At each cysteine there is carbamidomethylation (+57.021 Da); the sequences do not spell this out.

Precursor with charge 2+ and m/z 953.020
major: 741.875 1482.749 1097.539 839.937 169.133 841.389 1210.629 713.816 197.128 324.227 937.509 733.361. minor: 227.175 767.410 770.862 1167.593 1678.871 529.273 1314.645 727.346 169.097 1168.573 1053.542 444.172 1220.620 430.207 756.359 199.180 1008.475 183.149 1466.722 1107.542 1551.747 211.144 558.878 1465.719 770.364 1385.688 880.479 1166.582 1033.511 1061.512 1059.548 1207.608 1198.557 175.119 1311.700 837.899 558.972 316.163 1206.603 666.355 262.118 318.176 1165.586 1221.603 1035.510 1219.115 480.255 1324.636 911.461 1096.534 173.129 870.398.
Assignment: ILPVPAFNVINGGSHAGNK
Probability: 0.99
Formula: C86H137N25O24
Intensity explained: 57%
Bonds covered: 10 of 18
Stretches of unproven order: V9-I10, G12-A16, G17-K19
Peaks accounted for: 169.097 internal PA; 169.133 internal PV-CO; 183.149 internal LP-CO; 197.128 internal PV; 199.180 a_2; 211.144 internal LP; 227.175 b_2; 262.118 internal FN; 316.163 internal PAF; 318.176 y_3; 324.227 b_3; 430.207 internal PAFN; 529.273 internal PAFNV; 727.346 y_8; 733.361 y_15-NH3++; 741.875 y_15++; 839.937 y_17++; 841.389 y_9; 1053.542 y_11; 1167.593 y_12; 1314.645 y_13; 1385.688 y_14; 1465.719 y_15-NH3; 1466.722 y_15-NH3 isotope; 1482.749 y_15; 1678.871 y_17

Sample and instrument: In terms of species, the sample is from Homo sapiens. Experimental condition: strain: NB4; material: cells; medium: RPMI-1640; method: label-free nanoLC-MS/MS, Q Exactive, Top10 HCD. Fragmentation was done with HCD.